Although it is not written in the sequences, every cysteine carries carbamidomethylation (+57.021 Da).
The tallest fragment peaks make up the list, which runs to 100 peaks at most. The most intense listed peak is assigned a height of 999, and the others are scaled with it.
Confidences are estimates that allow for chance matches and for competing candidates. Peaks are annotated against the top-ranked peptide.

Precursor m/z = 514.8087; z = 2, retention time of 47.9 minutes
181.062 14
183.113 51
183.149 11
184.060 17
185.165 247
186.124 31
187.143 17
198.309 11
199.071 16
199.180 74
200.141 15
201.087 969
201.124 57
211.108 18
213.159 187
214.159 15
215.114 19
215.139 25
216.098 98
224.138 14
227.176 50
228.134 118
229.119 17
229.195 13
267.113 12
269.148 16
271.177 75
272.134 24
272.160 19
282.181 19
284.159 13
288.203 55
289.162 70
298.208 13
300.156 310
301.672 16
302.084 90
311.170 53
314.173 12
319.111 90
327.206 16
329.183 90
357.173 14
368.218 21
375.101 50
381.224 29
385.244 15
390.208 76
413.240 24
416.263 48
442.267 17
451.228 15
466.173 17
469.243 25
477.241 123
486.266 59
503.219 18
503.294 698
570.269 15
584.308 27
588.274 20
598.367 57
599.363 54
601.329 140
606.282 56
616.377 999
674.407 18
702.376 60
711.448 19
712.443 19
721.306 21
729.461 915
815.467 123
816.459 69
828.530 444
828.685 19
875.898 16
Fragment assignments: y2 (288.203) | y3 (416.263) | y4 (503.294) | y5 (616.377) | y6 (729.461) | y7 (828.530) | b2 (201.087) | b3 (300.156) | b4 (413.240) | y2-NH3 (271.177) | y4-NH3 (486.266) | y5-H2O (598.367) | y6-H2O (711.448) | a3 (272.160) | a4 (385.244) | internal-LS-H2O (183.113) | internal-VL-CO (185.165) | internal-LL-CO (199.180) | internal-LS (201.124) | internal-EV-H2O (211.108) | internal-VL (213.159) | internal-SQ (216.098) | internal-LL (227.176) | internal-EV (229.119) | internal-LSQ-H2O (311.170) | internal-LSQ (329.183) | internal-LLSQ (442.267)
Best hit: AEVLLSQLR
Confidence: very strong, 99%
Runners-up: n/a
Modifications: none
Formula: C45H81N13O14
Explained intensity: 76%
Backbone bonds with an ion: 6 of 8
Organism: Leishmania mexicana
Measured neutral mass: 1027.603 Da

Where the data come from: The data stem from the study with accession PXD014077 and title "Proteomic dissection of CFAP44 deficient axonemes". Sampled organism(s): Leishmania mexicana MHOM/GT/2001/U1103. Conditions of this sample: strain: MHOM/GT/2001/U1103 Cas9 T7; material: flagellar skeletons (axonemes) of promastigotes; genotype: parental (Cas9 T7); extract: detergent- and salt-insoluble flagellar skeleton fraction. Proteins were subjected to digestion with trypsin. Recorded with HCD fragmentation (instrument: Q Exactive).